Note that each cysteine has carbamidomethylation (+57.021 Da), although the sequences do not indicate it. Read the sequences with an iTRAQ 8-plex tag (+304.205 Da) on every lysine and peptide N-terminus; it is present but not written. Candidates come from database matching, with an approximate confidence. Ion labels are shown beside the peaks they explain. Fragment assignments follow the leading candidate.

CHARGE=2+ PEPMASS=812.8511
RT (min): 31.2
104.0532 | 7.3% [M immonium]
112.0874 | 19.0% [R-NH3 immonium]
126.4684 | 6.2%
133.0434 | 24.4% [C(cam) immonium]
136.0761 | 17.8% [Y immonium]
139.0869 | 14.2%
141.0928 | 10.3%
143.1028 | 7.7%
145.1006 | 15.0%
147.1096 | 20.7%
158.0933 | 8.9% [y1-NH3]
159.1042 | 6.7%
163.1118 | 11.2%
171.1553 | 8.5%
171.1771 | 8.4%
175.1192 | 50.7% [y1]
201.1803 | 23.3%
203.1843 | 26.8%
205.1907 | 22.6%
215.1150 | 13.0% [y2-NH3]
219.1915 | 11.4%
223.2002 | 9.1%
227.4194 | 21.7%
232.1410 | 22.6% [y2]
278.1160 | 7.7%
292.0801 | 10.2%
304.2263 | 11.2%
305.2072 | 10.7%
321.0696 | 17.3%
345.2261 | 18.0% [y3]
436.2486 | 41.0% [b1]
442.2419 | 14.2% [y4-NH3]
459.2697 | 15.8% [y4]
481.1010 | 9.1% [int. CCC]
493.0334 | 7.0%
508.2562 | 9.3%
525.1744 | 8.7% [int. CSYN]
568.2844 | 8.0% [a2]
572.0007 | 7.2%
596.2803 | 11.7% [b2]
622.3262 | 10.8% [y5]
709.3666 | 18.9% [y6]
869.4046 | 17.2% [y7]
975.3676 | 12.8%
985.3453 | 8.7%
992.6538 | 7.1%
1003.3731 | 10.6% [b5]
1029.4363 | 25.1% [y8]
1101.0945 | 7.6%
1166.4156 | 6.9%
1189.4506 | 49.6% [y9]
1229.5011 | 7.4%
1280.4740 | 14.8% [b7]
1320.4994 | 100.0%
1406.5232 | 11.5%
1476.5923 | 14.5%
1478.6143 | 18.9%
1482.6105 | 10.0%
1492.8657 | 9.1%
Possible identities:
1. MCCCSYNIGR	near certain, 99%
PTMs: only the fixed ones; Molecular formula: C57[13C]7H105N20[15N]O20S4; Monoisotopic mass: 1623.6933 Da; Error: -3.5 ppm; Share of listed intensity explained: 46%; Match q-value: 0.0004

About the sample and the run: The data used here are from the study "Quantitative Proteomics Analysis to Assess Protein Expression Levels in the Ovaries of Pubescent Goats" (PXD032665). In terms of species, the sample is from Capra hircus. Recorded for this sample: strain: Anhui white goat; material: ovary; itraq mix: prepubertal and pubertal ovaries. Proteins were subjected to digestion with trypsin. The instrument was Q Exactive HF.